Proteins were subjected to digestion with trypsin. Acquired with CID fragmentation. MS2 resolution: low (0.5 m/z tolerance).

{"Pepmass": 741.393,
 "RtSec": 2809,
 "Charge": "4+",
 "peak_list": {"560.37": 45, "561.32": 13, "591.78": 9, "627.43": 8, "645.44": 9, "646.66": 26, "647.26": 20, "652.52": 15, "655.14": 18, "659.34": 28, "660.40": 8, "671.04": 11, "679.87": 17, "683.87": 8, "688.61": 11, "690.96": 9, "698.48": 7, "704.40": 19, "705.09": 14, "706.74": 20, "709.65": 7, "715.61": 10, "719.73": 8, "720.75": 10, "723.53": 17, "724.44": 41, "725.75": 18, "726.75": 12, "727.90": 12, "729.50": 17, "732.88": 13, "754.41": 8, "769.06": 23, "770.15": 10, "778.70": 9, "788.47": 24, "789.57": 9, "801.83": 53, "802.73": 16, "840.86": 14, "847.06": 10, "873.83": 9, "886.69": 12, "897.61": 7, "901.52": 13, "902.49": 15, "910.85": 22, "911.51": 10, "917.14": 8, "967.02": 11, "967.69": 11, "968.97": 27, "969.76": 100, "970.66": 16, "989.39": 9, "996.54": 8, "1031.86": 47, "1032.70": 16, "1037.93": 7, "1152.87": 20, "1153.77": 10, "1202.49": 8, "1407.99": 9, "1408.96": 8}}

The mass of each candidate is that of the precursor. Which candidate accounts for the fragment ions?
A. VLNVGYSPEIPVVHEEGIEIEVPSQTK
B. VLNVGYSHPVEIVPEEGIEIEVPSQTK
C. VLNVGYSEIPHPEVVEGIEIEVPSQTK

B, sequence VLNVGYSHPVEIVPEEGIEIEVPSQTK.

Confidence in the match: 99%
Peaks accounted for: 560.37 = y5, 561.32 = y5+i, 655.14 = b12^2, 659.34 = y6, 660.40 = y6+i, 704.40 = b13^2, 778.70 = y14^2, 788.47 = y7, 789.57 = y7+i, 901.52 = y8, 910.85 = b17^2, 967.02 = b18^2, 1031.86 = b19^2, 1037.93 = y19-H2O^2, 1152.87 = b21^2, 1202.49 = b22^2